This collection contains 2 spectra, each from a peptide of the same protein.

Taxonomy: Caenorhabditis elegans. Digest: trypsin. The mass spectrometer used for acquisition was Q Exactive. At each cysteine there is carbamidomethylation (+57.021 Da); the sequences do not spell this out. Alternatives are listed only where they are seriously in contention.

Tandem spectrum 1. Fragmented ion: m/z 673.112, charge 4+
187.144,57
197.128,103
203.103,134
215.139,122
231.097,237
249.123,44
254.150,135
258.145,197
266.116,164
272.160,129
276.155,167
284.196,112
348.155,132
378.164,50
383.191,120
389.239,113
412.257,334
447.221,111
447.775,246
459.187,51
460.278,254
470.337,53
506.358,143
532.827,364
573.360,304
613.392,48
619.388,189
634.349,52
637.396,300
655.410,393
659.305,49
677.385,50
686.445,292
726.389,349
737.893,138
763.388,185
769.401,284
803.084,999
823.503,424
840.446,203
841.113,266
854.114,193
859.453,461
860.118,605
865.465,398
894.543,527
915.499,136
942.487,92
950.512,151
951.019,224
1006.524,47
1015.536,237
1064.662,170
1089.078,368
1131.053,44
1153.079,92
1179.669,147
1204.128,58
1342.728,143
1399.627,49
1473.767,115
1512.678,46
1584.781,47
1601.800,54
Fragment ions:
276.155	y(2)
389.239	y(3)
460.278	y(4)
573.360	y(5)
686.445	y(6)
823.503	y(7)
412.257	y(7)^2+
894.543	y(8)
447.775	y(8)^2+
1064.662	y(10)
532.827	y(10)^2+
1179.669	y(11)
1342.728	y(12)
1473.767	y(13)
865.465	y(15)^2+
950.512	y(17)^2+
1153.079	y(20)^2+
840.446	y(22)^3+
859.453	y(23)^3+
284.196	b(3)
258.145	y(2)-18
1584.781	y(14)-17
1006.524	y(18)-17^2+
942.487	b(9)-18
187.144	LT-28 internal
197.128	LT-18 internal
203.103	TE-28 internal
215.139	LT internal
231.097	TE internal
254.150	GLT-18 internal
272.160	GLT internal
348.155	FEA internal
378.164	TEF internal
447.221	FEAV internal
951.019	y(17)^2+ 13C
Candidates, best first:
* LGLTEFEAVKQMYDGIAHLIALEK: almost certain

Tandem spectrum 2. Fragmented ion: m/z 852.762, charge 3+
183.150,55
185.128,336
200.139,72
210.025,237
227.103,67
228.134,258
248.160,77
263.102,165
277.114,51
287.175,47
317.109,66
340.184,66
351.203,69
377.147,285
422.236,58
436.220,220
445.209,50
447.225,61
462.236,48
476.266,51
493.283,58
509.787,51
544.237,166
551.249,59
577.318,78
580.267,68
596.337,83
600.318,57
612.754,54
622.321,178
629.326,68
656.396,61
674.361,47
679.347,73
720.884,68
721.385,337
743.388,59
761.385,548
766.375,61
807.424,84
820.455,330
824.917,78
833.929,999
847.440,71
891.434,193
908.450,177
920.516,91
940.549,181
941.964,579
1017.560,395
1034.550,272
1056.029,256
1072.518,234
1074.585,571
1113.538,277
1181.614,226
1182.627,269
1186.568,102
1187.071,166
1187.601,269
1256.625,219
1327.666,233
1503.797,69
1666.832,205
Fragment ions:
248.160	y(2)
436.220	y(4)
551.249	y(5)
761.385	y(7)
908.450	y(8)
600.318	y(10)^2+
1256.625	y(11)
1327.666	y(12)
720.884	y(13)^2+
1666.832	y(15)
833.929	y(15)^2+
891.434	y(16)^2+
941.964	y(17)^2+
1186.568	y(21)^2+
185.128	b(2)
447.225	b(4)
674.361	b(6)
743.388	b(14)^2+
824.917	b(15)^2+
1181.614	y(10)-18
544.237	b(5)-17
200.139	NI-28 internal
227.103	PE internal
228.134	NI internal
263.102	FD internal
340.184	PEL internal
377.147	FDN internal
596.337	PELAGK internal
1182.627	y(10)-18 13C
1187.071	y(21)^2+ 13C
Candidates, best first:
* AIFDNITDPELAGKYFPLDGMTK: almost certain

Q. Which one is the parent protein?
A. Probable arginine kinase F46H5.3 (F46H5.3, Q10454).

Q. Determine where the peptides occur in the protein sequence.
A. AIFDNITDPELAGKYFPLDGMTK (194-216), LGLTEFEAVKQMYDGIAHLIALEK (371-394).

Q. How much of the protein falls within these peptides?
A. covered=47; length=396 residues; coverage=12%